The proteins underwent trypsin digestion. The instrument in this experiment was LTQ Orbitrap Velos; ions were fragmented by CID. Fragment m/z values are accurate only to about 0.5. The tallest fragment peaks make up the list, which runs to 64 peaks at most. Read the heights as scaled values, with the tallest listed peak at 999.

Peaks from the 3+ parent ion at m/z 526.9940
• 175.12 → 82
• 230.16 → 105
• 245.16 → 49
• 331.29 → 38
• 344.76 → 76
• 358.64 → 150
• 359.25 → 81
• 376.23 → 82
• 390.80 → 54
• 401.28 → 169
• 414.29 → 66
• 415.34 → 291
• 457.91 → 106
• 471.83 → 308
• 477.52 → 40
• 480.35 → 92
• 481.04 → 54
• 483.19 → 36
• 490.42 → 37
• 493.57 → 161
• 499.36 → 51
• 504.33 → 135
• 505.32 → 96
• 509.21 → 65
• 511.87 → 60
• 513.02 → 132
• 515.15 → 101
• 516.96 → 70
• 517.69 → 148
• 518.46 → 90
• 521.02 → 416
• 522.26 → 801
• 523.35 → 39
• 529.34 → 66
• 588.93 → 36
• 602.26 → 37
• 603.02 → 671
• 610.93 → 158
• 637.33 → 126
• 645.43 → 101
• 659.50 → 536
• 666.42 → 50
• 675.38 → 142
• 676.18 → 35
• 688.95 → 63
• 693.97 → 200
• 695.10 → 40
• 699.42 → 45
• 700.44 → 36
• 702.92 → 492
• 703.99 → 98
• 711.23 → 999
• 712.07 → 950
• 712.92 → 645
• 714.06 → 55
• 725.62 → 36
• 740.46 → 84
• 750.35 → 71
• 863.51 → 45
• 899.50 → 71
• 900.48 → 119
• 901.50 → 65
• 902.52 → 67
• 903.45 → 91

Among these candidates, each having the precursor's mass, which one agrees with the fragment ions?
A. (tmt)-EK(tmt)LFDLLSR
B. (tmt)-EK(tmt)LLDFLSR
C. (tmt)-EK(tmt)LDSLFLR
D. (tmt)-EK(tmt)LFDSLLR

B, namely (tmt)-EK(tmt)LLDFLSR.

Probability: 99%
Fragment annotation: 175.12 is y1+ | 245.16 is y2-NH3+ | 331.29 is a1+ | 358.64 is b2++ | 359.25 is b1+ | 415.34 is b3++ | 471.83 is b4++ | 521.02 is precursor-H2O+++ | 522.26 is y4+ | 523.35 is y4+ iso1 | 529.34 is b5++ | 603.02 is b6++ | 610.93 is y8++ | 637.33 is y5+ | 659.50 is b7++ | 693.97 is b8-H2O++ | 699.42 is b2-NH3+ | 702.92 is b8++ | 750.35 is y6+ | 863.51 is y7+